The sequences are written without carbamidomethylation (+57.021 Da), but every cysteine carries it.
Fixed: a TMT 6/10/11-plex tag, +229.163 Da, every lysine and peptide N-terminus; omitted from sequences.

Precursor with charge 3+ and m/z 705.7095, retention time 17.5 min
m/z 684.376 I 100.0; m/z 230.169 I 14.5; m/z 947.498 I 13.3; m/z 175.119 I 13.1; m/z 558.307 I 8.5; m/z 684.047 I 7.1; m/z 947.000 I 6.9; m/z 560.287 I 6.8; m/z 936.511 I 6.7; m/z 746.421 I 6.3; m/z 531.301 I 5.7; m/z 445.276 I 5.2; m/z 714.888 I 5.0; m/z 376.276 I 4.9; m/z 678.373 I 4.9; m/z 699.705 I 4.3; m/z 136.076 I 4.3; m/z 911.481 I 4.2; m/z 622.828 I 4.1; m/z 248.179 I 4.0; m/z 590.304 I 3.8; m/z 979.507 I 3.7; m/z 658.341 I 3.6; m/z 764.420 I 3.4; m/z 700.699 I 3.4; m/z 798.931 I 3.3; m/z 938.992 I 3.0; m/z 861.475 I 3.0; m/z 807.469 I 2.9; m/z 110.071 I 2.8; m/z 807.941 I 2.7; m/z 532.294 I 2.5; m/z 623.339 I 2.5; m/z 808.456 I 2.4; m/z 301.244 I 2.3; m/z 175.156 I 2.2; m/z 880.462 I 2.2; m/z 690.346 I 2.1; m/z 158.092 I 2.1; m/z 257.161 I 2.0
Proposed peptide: TGGDKM(+15.99)DEAIVSYVR [90%]
Modified residues: oxidation on M6
Chemical formula: C85[13C]8H153N21[15N]2O30S
Monoisotopic mass: 2114.1084 Da
Matched intensity: 58%
Bond coverage: 5 of 14
Protein: Cell shape-determining protein MreB (mreB, A0A222EV78)
Species: Qipengyuania flava
Order taken from the database: T1-D4, K5-D7, I10-V14
Fragment ions: 684.38 -> precursor-CH4SO+++, 230.17 -> tag ion, 175.12 -> y1, 560.29 -> b4, 936.51 -> y8, 699.71 -> precursor-H2O+++, 136.08 -> Imm-Y, 590.30 -> b7++, 807.47 -> y7, 532.29 -> a4, 690.35 -> b9++, 158.09 -> y1-NH3, 257.16 -> y2-NH3

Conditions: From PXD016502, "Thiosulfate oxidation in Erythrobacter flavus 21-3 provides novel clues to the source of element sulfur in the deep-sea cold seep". The biological source of the sample is Qipengyuania flava. Recorded for this sample: strain: 21-3; genome: CP032228; material: cells; genotype: wild type; medium: 2216E marine broth in artificial seawater. Proteolysis: trypsin. Instrument = Q Exactive Plus; fragmentation = HCD.